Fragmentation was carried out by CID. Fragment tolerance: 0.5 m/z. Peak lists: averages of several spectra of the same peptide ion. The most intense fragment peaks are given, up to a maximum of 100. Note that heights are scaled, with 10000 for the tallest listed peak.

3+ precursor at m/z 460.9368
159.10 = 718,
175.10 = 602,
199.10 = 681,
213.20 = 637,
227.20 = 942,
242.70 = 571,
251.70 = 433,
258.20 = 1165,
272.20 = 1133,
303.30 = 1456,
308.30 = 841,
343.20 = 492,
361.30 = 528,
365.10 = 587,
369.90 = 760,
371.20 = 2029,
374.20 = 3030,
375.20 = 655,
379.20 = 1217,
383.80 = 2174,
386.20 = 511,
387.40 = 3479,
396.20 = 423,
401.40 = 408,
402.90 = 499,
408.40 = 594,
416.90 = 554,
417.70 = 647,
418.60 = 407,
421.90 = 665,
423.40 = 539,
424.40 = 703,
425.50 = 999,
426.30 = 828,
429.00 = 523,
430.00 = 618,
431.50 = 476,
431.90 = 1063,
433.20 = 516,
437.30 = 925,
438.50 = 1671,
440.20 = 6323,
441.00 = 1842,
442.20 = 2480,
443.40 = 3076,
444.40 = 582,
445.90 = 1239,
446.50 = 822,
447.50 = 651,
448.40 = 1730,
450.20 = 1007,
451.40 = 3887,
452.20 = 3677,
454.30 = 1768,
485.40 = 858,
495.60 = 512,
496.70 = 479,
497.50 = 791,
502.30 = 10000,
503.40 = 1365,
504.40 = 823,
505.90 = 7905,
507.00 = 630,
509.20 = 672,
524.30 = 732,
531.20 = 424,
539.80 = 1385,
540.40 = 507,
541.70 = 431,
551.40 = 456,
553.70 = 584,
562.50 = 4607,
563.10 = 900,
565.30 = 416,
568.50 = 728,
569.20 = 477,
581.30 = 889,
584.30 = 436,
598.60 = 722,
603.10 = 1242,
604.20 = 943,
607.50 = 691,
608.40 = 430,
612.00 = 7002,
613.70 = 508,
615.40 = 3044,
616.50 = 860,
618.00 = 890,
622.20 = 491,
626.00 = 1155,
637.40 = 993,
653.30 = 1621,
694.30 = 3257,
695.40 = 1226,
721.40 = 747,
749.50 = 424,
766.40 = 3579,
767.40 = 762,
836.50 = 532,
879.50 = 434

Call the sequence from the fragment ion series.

The 3+ precursor at m/z 460.9368 corresponds to a neutral mass of 1379.789 Da.

We read the y series from the C-terminus, starting from water plus a proton (19.018):
y1 175.10: +156.08 = R
y2 303.30: +128.20 = K/Q
y3 374.20: +70.90 = A
y4 502.30: +128.10 = K/Q
y5 615.40: +113.10 = L/I
What remains between the final y ion and the whole peptide (MH+)? 765.40 = an unread stretch

b-ion ladder, read starting at the N-terminus, from a single proton (1.007):
b2 159.10: +158.09 = a gap consistent with A + S, or G + T
b3 258.20: +99.10 = V
b4 371.20: +113.00 = L/I
b? 653.30: +282.10 = an unread stretch
b? 766.40: +113.10 = L/I
b? 879.50: +113.10 = L/I

Sequence with mass gaps: <158.09>VL<282.10>LL(K/Q)A(K/Q)R. Read L as L or I.

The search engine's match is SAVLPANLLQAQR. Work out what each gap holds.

SA weighs 158.069, for the gap of 158.09.
PAN weighs 282.133, for the gap of 282.10.
Peptide mass: 1379.788 Da (calculated).

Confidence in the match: 99%
Fragment matches: 159.10 b2; 175.10 y1; 258.20 b3; 303.30 y2; 308.30 y5²⁺; 371.20 b4; 374.20 y3; 375.20 y3 iso1; 383.80 b8²⁺; 421.90 y7²⁺; 440.20 b9²⁺; 450.20 b5-H2O; 502.30 y4; 503.40 y4 iso1; 505.90 y9²⁺; 539.80 b11²⁺; 562.50 y10²⁺; 612.00 y11²⁺; 615.40 y5; 616.50 y5 iso1; 653.30 b7; 766.40 b8; 767.40 b8 iso1; 879.50 b9